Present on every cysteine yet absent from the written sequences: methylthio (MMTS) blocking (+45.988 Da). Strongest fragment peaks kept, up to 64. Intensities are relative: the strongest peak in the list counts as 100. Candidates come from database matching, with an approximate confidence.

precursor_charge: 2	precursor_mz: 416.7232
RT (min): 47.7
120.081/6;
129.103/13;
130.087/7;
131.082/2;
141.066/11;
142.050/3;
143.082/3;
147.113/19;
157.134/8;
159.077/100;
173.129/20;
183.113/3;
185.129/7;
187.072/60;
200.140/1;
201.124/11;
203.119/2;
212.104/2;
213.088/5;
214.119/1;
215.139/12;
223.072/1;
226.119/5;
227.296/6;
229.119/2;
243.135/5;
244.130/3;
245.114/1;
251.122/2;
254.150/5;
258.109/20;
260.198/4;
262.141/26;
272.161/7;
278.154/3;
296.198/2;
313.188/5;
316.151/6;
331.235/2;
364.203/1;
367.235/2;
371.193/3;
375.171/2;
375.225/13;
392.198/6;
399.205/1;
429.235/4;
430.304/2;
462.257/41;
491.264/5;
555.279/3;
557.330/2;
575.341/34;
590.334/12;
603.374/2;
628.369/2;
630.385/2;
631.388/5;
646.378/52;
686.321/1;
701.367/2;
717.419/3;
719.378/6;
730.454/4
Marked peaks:
mz,ion
147.113,y1 +K
262.141,y2 +D
375.225,y3 +L
462.257,y4 +S
575.341,y5 +L
646.378,y6 +A
717.419,y7 +A
187.072,b2 +DA
258.109,b3 +A
371.193,b4 +L
129.103,y1-18
130.087,y1-17
244.130,y2-18
245.114,y2-17
557.330,y5-18
628.369,y6-18
159.077,a2
143.082,AA internal
157.134,AL-28 internal
173.129,LS-28 internal
183.113,LS-18 internal
185.129,AL internal
201.124,LS internal
229.119,LD internal
254.150,ALS-18 internal
272.161,ALS internal
316.151,SLD internal
429.235,LSLD internal
Matches:
1. DAALSLDK, probability 99%
Chemical formula: C35H61N9O14 | Theoretical neutral mass: 831.4338 Da | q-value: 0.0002 | Precursor neutral mass: 831.432 Da | Residues the ladder does not order: none

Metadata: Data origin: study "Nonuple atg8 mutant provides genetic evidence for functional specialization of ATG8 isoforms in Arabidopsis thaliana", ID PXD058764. Material from Arabidopsis thaliana was analysed. Conditions of this sample: strain: Col-0; material: seedlings, 7-day-old; extract: streptavidin pull-down of biotinylated proteins, on-bead trypsin digest. The digesting enzyme was trypsin. The instrument was Orbitrap Exploris 480, and the fragmentation method was HCD.